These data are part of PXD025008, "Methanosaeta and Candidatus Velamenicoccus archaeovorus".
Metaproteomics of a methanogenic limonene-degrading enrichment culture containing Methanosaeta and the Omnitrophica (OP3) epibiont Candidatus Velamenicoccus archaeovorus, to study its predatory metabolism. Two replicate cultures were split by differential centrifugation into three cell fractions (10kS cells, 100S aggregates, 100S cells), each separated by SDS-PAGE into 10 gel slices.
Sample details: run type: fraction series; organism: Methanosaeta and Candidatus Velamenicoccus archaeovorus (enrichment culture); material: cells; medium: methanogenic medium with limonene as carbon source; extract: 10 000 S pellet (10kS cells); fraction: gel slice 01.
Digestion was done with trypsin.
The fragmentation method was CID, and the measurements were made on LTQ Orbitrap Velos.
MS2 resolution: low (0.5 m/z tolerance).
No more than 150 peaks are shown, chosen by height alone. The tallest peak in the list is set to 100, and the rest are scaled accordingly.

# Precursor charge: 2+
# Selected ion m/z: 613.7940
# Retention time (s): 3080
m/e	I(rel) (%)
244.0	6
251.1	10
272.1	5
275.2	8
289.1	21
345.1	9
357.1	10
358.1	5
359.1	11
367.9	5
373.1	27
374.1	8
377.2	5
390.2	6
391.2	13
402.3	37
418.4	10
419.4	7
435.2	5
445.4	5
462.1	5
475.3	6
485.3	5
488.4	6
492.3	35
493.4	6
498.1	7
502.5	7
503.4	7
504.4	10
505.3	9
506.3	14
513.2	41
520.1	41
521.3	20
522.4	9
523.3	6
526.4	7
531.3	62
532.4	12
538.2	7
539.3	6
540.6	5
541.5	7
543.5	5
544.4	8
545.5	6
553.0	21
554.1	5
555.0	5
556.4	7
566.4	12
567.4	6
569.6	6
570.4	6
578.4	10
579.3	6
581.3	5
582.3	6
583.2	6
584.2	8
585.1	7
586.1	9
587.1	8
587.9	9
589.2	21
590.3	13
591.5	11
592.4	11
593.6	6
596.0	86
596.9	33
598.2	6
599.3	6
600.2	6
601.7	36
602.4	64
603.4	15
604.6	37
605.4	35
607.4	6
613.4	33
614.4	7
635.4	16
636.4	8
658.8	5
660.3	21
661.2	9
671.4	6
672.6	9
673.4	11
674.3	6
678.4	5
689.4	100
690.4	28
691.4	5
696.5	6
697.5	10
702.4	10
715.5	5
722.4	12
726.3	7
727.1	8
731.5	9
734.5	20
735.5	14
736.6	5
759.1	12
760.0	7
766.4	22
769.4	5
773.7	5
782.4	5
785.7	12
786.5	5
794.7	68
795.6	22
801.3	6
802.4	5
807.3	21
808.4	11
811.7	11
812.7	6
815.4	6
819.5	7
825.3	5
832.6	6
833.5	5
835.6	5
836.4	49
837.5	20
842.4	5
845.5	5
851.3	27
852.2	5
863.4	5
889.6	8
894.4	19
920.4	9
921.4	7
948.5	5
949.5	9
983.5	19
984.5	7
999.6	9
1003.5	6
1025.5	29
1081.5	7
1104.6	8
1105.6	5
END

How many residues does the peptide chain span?
A total of 10 residues.

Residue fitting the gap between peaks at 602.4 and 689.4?
The step is 87.0; serine (S) has residue mass 87.0 and matches it.

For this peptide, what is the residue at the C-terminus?
Arginine [R].

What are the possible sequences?
ENFFSAELNR - 99%

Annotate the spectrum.
244.0 -> b2 | 289.1 -> y2 | 373.1 -> b3-H2O | 391.2 -> b3 | 402.3 -> y3 | 492.3 -> y8 2+ | 520.1 -> b4-H2O | 531.3 -> y4 | 532.4 -> y4 isotope | 538.2 -> b4 | 602.4 -> y5 | 603.4 -> y5 isotope | 604.6 -> parent-H2O 2+ | 678.4 -> b6-H2O | 689.4 -> y6 | 690.4 -> y6 isotope | 807.3 -> b7-H2O | 808.4 -> b7-H2O isotope | 825.3 -> b7 | 836.4 -> y7 | 837.5 -> y7 isotope | 920.4 -> b8-H2O | 983.5 -> y8 | 984.5 -> y8 isotope

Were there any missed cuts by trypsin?
Missed sites: 0.

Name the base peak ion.
That peak, m/z 689.4, is y6: the last 6 residues (SAELNR), charge 1+.